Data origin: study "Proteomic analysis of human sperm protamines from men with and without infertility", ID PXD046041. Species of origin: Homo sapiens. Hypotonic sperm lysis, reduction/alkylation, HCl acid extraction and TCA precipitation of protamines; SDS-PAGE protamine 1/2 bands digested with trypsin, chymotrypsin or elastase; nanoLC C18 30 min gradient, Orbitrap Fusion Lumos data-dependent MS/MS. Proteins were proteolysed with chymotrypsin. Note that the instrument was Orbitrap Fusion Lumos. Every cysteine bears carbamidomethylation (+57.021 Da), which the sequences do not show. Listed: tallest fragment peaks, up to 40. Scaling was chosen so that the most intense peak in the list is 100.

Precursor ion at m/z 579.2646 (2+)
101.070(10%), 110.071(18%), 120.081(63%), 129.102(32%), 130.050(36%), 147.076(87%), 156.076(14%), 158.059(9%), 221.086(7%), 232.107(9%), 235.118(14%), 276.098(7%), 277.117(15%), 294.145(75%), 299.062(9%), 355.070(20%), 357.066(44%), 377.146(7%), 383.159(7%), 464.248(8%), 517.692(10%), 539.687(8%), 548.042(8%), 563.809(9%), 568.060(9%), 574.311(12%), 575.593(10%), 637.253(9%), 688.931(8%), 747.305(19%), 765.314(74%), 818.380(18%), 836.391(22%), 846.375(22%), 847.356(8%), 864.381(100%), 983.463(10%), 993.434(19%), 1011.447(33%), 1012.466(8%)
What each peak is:
147.08: y1 +Q
294.15: y2 +F
235.12: b2 +HP
637.25: b6
765.31: b7 +Q
383.16: b7++
864.38: b8 +V
1011.45: b9 +F
130.05: y1-NH3
277.12: y2-NH3
747.31: b7-H2O
846.38: b8-H2O
847.36: b8-NH3
993.43: b9-H2O
836.39: a8
101.07: imm(Q)
110.07: imm(H)
120.08: imm(F)
Possible peptides:
  HPEDTGQVFQ	99%
Elemental formula: C50H72N14O18 | Error: -0.2 ppm | Share of listed intensity explained: 70% | Backbone bonds with an ion: 5 of 9 | Source protein: Prostate-specific antigen (KLK3, P07288) | Location: 82-91 | Protein's organism: Homo sapiens | Specificity: one end was not made by the enzyme | Order not fixed by the main ion series: H1-P2, E3-G6